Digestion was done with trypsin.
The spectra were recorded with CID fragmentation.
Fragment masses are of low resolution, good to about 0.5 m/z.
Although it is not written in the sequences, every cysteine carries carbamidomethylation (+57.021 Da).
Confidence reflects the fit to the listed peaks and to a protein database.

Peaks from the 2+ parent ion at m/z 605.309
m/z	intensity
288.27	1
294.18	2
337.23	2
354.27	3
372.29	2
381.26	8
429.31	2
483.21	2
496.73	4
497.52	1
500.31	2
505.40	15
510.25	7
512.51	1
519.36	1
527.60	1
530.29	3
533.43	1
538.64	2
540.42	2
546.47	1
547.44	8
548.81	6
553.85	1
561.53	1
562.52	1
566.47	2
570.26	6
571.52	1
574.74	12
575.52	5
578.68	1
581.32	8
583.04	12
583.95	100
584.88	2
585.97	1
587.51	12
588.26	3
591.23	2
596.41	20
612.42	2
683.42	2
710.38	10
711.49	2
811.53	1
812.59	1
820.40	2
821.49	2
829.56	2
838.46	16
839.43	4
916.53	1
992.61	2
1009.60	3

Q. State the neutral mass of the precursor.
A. Multiplying (m/z − 1.00728) by 2 gives a neutral mass of 1208.603 Da.

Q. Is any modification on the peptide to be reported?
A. Yes, the peptide has carbamylation on K3.

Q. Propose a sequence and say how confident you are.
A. LSK[+43.0058]QEAESFK (confidence 90%)

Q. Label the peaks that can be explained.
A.
596.41  precursor-H2O 2+
838.46  y7
505.40  y8 2+
710.38  y6
381.26  y3
581.32  y5
510.25  y4
548.81  y9 2+
839.43  y7 isotope
354.27  b3-H2O
1009.60  y8
821.49  y7-NH3
829.56  b7
711.49  y6 isotope